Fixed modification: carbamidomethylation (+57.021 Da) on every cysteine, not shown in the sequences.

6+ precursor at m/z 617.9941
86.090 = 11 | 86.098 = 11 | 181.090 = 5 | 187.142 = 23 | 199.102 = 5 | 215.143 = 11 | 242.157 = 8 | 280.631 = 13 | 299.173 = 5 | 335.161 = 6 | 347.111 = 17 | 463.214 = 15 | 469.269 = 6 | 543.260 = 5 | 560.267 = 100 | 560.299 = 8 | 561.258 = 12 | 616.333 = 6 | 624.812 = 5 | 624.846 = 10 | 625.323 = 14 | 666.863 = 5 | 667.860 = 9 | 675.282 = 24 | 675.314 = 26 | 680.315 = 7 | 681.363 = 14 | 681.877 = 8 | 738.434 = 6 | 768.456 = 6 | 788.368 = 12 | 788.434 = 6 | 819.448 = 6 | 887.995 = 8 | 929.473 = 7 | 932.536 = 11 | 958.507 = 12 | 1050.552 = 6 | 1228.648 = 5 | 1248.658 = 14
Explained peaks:
- 335.16: y2
- 463.21: y3
- 560.27: y4
- 280.63: y4^2+
- 675.28: y5
- 788.37: y6
- 958.51: y8
- 215.14: b2
- 788.43: b14^2+
- 1228.65: b23^2+
- 543.26: y4-17
- 187.14: a2
- 242.16: internal-LQ
- 299.17: internal-GLQ
- 347.11: internal-CEG
- 86.10: imm. L/I
Rank 1: TLPTLQELHLSDNLLGDAGLQLLCEGLLDPQCR (fairly high)
Theoretical neutral mass: 3701.8757 Da; Precursor mass error: +12.2 ppm; Bond coverage: 9 of 32; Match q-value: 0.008; Protein: Ribonuclease inhibitor (RNH1, P13489); Residues: 111-143; Organism: Homo sapiens; Measured neutral mass: 3701.921 Da; Order not shown by the fragments: T1-L2, P3-L14, L15-L23, C24-E25, G26-L27, C32-R33

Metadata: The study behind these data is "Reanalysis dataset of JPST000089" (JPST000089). Sample from Homo sapiens. Sample details: strain: TIG-120; material: dermal fibroblast cells. The peptides result from digestion with trypsin. Run on TripleTOF 5600.